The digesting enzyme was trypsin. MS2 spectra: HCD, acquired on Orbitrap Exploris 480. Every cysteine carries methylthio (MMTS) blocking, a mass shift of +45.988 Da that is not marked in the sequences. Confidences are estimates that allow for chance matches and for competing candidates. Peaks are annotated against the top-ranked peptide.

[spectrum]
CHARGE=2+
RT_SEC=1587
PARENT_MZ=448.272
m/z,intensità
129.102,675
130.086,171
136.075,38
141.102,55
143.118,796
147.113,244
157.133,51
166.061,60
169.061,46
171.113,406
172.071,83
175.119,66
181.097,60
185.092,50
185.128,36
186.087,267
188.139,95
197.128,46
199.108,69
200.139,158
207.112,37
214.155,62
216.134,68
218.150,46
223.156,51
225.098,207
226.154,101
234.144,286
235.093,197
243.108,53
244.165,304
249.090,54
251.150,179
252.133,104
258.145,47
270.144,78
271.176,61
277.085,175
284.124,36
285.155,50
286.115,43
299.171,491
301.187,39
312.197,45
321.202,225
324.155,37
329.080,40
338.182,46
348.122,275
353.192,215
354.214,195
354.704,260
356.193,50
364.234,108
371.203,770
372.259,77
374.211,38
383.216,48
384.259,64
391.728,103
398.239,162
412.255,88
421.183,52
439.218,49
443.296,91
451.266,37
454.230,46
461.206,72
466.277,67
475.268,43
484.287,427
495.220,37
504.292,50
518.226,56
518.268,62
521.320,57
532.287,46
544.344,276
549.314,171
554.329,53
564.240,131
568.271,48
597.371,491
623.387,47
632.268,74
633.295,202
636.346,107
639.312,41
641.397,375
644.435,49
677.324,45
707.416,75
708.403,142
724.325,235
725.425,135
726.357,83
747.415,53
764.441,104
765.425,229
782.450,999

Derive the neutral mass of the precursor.
894.529 Da, i.e. (m/z − 1.00728) × 2.

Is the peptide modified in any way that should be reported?
No reportable modification.

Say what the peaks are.
| m/z | ion |
|---|---|
| 147.113 | y(1) +K |
| 234.144 | y(2) +S |
| 371.203 | y(3) +H |
| 484.287 | y(4) +I |
| 597.371 | y(5) +I |
| 725.425 | y(6) +Q |
| 782.450 | y(7) +G |
| 391.728 | y(7)^2+ |
| 171.113 | b(2) +LG |
| 299.171 | b(3) +Q |
| 412.255 | b(4) +I |
| 129.102 | y(1)-H2O |
| 130.086 | y(1)-NH3 |
| 216.134 | y(2)-H2O |
| 353.192 | y(3)-H2O |
| 466.277 | y(4)-H2O |
| 707.416 | y(6)-H2O |
| 708.403 | y(6)-NH3 |
| 354.214 | y(6)-H2O^2+ |
| 354.704 | y(6)-NH3^2+ |
| 764.441 | y(7)-H2O |
| 765.425 | y(7)-NH3 |
| 383.216 | y(7)-NH3^2+ |
| 143.118 | a(2) |
| 271.176 | a(3) |
| 384.259 | a(4) |
| 186.087 | int. GQ |
| 223.156 | int. IH-CO |
| 225.098 | int. HS |
| 251.150 | int. IH |
| 338.182 | int. IHS |
| 364.234 | int. IIH |
| 451.266 | int. IIHS |

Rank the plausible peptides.
LGQIIHSK
Est. probability: 0.99
Lower-ranked matches: none close
Likely interfering peptide: M(+15.99)EALGNAPTAKPK (3+, m/z 448.57): y(2) 244.165, b(2) 277.085, b(3) 348.122, y(3) 372.259, y(4) 443.296, b(4) 461.206, b(5) 518.226, y(5) 544.344, b(6) 632.268, y(6) 641.397